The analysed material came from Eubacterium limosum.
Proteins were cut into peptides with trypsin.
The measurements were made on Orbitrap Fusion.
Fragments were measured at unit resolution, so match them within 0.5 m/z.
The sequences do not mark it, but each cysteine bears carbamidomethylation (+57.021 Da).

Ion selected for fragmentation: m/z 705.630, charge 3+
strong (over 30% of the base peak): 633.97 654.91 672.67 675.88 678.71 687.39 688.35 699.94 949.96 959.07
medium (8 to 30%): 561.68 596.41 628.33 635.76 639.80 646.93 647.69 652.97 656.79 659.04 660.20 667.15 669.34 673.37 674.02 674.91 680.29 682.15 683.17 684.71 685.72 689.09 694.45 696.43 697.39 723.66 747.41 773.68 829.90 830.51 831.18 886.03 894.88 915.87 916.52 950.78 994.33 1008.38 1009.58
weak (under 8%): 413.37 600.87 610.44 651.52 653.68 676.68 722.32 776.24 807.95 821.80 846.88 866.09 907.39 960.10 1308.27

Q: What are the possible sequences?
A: VVEELTHGEGCQCGHHHE (0.99)

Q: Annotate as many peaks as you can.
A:
m/z 561.68: y9++
m/z 639.80: y16+++
m/z 656.79: b17+++
m/z 672.67: y17+++
m/z 699.94: precursor-H2O+++
m/z 773.68: y13++
m/z 776.24: y6
m/z 829.90: y14++
m/z 915.87: b16++
m/z 949.96: y16-H2O++
m/z 959.07: y16++
m/z 994.33: b9
m/z 1008.38: y17++

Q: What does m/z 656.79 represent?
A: m/z 656.79 is b17+++: the first 17 residues (VVEELTHGEGCQCGHHH), charge 3+.

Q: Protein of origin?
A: Transcriptional regulator (PTZ04_04810, A0ABT5UKZ1), residues 136 to 153; number of other genes with the same peptide: 2.